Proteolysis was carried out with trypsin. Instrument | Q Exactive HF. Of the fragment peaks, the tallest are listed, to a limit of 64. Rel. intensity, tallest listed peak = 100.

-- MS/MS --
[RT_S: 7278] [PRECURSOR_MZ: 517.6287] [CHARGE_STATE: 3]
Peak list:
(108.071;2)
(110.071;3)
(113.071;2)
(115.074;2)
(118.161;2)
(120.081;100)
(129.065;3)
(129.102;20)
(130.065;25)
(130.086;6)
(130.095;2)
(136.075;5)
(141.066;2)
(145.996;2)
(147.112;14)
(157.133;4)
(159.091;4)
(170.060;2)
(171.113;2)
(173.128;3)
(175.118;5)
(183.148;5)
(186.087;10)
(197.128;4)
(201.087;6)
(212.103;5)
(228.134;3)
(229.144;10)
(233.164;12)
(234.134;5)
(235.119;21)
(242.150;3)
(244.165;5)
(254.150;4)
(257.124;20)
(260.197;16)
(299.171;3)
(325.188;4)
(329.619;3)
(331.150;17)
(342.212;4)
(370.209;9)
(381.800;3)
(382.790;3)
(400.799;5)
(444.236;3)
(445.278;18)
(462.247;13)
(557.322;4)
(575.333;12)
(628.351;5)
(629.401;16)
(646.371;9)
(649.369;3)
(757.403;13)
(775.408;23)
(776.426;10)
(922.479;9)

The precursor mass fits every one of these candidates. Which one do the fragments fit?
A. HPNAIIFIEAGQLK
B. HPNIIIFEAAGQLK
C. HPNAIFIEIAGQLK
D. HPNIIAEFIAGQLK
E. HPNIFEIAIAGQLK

D. Compare the matched b and y ions: 5 for A, 6 for B, 6 for C, 10 for D and 7 for E.

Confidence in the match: very high
Interpreted peaks:
110.071 Imm-H
120.081 Imm-F
129.065 int. AG
129.102 y1-H2O
130.086 y1-NH3
147.112 y1
186.087 int. GQ
201.087 int. AE
212.103 int. PN
228.134 int. NI
235.119 b2
242.150 int. QL
257.124 int. AGQ
260.197 y2
299.171 int. GQL
325.188 int. PNI
331.150 b3-H2O
370.209 int. IAGQ
444.236 b4-H2O
445.278 y4
462.247 b4
557.322 b5-H2O
575.333 b5
628.351 b6-H2O
629.401 y6
646.371 b6
757.403 b7-H2O
775.408 b7
922.479 b8